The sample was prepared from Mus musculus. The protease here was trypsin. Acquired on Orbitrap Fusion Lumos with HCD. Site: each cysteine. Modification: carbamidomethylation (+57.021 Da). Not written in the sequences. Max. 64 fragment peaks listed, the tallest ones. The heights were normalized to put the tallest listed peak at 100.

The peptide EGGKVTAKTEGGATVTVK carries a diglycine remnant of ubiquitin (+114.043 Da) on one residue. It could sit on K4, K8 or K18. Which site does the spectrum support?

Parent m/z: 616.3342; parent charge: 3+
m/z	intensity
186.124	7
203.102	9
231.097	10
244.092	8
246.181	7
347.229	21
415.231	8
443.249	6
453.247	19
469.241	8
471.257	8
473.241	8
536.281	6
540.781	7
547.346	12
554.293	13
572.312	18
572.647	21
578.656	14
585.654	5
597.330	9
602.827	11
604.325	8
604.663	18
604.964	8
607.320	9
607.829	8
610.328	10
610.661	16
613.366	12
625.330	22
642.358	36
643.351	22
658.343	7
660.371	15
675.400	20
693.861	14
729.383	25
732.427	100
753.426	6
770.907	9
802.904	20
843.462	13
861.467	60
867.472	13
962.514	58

Judged by b5 at 471.257 and y11^2+ at 602.827, the fit is to K8 and not to K4. It is K8, and not K18, that fits y3 at 347.229, y9 at 861.467 and y10 at 962.514. With the modification at K8, the peptide reads EGGKVTAK[GG]TEGGATVTVK.

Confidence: 0.99
Peak identities:
246.18  y2
347.23  y3
547.35  y5
675.40  y7
732.43  y8
861.47  y9
962.51  y10
602.83  y11^2+
244.09  b3
471.26  b5
572.31  b6
443.25  b8^2+
843.46  y9-18
453.25  b5-18
554.29  b6-18
625.33  b7-18
867.47  b8-18
610.33  p-18^3+
610.66  p-17^3+
186.12  internal GK
203.10  internal TE-28
231.10  internal TE
415.23  internal TAK[GG]